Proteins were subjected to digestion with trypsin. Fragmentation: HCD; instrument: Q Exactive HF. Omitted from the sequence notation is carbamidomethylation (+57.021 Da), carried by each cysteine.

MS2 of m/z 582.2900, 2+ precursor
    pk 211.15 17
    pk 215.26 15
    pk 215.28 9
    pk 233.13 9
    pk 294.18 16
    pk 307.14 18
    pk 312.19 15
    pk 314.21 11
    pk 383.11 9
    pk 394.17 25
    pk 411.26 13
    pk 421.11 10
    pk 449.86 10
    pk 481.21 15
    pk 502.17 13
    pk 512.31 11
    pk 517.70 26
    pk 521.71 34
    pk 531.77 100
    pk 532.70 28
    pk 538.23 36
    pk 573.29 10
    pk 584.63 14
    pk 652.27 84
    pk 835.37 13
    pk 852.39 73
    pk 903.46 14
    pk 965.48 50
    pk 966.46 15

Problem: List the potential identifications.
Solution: TPLK(+72.02)NGSSCK
Posterior probability: 90%

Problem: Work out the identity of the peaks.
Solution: 531.77 is y9^2, 652.27 is y6, 852.39 is y7, 965.48 is y8, 538.23 is y5, 394.17 is y3, 307.14 is y2, 211.15 is PL internal, 294.18 is b3-H2O, 481.21 is y4, 312.19 is b3, 411.26 is PLK(+72.02) internal, 835.37 is y7-NH3, 314.21 is LK(+72.02) internal, 512.31 is b4, 573.29 is p-H2O^2

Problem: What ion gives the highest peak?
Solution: The peak at m/z 531.77 is assigned to y9^2, which represents the last 9 residues (PLKNGSSCK), charge 2+.

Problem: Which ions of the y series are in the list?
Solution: y2, y3, y4, y5, y6, y7, y8 and y9.

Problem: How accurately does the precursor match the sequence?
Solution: The theoretical value, m/z 582.2899, yields a relative error of +0.2 ppm.